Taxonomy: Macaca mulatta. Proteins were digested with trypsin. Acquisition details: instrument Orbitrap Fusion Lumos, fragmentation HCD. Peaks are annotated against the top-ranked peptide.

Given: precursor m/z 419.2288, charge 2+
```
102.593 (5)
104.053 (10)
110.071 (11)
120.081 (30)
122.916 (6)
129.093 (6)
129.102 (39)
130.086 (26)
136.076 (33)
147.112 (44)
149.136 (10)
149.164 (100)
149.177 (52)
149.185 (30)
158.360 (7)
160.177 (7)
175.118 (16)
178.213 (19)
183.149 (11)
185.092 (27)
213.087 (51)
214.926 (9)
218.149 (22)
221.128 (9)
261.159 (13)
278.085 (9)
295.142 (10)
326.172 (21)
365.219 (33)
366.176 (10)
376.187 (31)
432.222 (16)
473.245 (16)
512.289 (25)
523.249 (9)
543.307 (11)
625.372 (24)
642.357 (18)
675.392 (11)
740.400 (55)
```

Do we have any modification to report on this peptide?
No, none to report.

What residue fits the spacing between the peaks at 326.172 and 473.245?
The match is phenylalanine (F): gap 147.073, residue mass 147.068.

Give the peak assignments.
- 120.081: F immonium
- 129.102: y1-H2O+
- 130.086: y1-NH3+
- 147.112: y1+
- 185.092: a2+
- 213.087: b2+
- 218.149: y2+
- 261.159: int(IF)
- 295.142: int(FF)
- 326.172: b3+
- 365.219: y3+
- 376.187: int(DIF)
- 473.245: b4+
- 512.289: y4+
- 625.372: y5+
- 740.400: y6+

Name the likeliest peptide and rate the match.
1. PDIFFAK	99%

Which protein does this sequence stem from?
Afamin (AFM, A0A5F7ZHW4), residues 347 to 353 (not unique: other genes encoding it, 1).

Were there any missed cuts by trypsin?
No.

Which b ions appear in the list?
b2, b3 and b4.

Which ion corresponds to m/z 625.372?
m/z 625.372 is y5+: the last 5 residues (IFFAK), charge 1+.